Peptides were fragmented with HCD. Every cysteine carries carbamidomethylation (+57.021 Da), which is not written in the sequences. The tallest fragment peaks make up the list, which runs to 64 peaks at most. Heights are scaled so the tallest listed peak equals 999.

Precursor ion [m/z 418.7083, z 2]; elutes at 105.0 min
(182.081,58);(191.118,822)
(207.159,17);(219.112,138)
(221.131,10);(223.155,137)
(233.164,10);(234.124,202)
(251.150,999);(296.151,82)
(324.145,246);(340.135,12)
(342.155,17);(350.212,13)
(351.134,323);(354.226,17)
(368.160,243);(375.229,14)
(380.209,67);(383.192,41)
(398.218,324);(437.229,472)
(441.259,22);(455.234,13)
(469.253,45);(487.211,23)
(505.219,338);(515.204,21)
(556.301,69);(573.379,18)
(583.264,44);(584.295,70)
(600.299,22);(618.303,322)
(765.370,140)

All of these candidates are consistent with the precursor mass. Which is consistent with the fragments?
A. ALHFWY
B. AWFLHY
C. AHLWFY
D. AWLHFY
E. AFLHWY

Option E.

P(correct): 99%
Annotated peaks: 182.081 (y1); 368.160 (y2); 505.219 (y3); 618.303 (y4); 765.370 (y5); 383.192 (y5 2+); 219.112 (b2); 469.253 (b4); 487.211 (y3-H2O); 191.118 (a2); 441.259 (a4); 398.218 (internal-FLH); 437.229 (internal-LHW); 584.295 (internal-FLHW)